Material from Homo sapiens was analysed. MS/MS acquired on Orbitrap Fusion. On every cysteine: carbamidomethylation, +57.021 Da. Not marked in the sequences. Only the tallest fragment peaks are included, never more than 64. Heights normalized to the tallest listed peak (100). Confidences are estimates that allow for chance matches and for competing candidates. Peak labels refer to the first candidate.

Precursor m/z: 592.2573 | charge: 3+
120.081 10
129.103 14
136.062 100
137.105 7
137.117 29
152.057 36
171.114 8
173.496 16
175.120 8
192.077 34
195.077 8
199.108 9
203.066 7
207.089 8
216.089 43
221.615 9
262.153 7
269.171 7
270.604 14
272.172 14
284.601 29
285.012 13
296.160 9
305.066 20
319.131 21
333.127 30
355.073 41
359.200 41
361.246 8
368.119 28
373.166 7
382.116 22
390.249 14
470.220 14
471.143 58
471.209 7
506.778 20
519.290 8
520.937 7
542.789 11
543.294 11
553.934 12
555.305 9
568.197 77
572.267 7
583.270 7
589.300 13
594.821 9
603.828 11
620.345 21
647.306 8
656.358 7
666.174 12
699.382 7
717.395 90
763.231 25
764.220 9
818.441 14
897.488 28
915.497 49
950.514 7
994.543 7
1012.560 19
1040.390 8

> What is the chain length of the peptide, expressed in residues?
A total of 15 residues.

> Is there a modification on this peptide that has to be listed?
Yes, namely phosphorylation on S2 and phosphorylation on S4.

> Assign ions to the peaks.
390.25	y3 +SRK
519.29	y4 +E
620.35	y5 +T
717.40	y6 +P
359.20	y6^2+
818.44	y7 +T
915.50	y8 +P
1012.56	y9 +P
506.78	y9^2+
555.31	y10^2+ +P
603.83	y11^2+ +P
305.07	b2 +HS(+79.97)
666.17	b5 +PS(+79.97)P
763.23	b6 +P
382.12	b6^2+
129.10	y1-H2O
699.38	y6-H2O
897.49	y8-H2O
994.54	y9-H2O
594.82	y11-H2O^2+
207.09	b2-H3PO4
471.14	b4-H3PO4
568.20	b5-H3PO4
284.60	b5-H3PO4^2+
333.13	b6-H3PO4^2+
171.11	int PT-CO
199.11	int PT
296.16	int PPT

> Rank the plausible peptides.
HS(+79.97)PS(+79.97)PPPPTPTESRK
Probability: 0.99

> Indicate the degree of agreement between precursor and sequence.
With a calculated m/z of 592.2569, the error comes to +0.7 ppm.

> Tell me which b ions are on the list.
b2, b5 and b6.